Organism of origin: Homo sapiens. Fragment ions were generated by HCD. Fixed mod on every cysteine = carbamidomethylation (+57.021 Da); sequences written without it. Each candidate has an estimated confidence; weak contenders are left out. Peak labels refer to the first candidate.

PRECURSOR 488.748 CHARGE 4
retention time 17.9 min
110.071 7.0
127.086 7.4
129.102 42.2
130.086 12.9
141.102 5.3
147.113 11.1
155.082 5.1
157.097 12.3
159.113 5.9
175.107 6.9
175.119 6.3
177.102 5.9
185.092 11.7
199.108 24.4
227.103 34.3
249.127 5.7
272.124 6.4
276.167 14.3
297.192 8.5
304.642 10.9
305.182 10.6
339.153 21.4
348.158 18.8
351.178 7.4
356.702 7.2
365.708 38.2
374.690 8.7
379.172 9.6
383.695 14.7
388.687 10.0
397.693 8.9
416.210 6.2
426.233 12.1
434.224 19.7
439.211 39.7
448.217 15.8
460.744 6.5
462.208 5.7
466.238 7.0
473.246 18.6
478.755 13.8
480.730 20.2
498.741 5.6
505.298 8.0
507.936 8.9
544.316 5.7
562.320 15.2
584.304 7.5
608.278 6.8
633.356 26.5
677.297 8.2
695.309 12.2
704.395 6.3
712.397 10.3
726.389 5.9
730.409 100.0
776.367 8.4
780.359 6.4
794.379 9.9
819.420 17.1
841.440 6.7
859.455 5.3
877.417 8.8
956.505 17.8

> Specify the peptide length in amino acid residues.
The peptide has 19 residues.

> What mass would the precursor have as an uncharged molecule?
1950.963 Da, which is the difference m/z − 1.00728 multiplied by 4.

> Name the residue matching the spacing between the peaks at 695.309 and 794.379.
The two peaks differ by 99.070; this matches valine (V), residue mass 99.068.

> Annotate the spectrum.
imm H (110.071), y(1)-H2O (129.102), y(1)-NH3 (130.086), y(1) (147.113), a(2) (157.097), b(2) (185.092), int(TP) (199.108), int(PE) (227.103), int(PAK) (297.192), b(6)++ (304.642), y(3) (305.182), b(7)-H2O++ (339.153), b(7)++ (348.158), a(4) (351.178), y(7)-H2O++ (356.702), y(7)++ (365.708), b(4) (379.172), b(8)-H2O++ (388.687), b(8)++ (397.693), y(4)-H2O (416.210), int(EPAK) (426.233), y(4) (434.224), b(9)-H2O++ (439.211), b(9)++ (448.217), b(5)-H2O (462.208), y(9)++ (478.755), b(10)++ (498.741), y(5) (562.320), int(PAKEGT) (584.304), b(6) (608.278), y(6) (633.356), b(7)-H2O (677.297), b(7) (695.309), y(7)-H2O (712.397), y(7) (730.409), b(8)-H2O (776.367), b(8) (794.379), y(8)-H2O (841.440), y(8) (859.455), b(9)-H2O (877.417), y(9) (956.505)

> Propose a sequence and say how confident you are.
PSGHTQSVTTPEPAKEGTK, 99%

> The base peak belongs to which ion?
The ion y(7) gives the peak at m/z 730.409; it corresponds to the last 7 residues (PAKEGTK), charge 1+.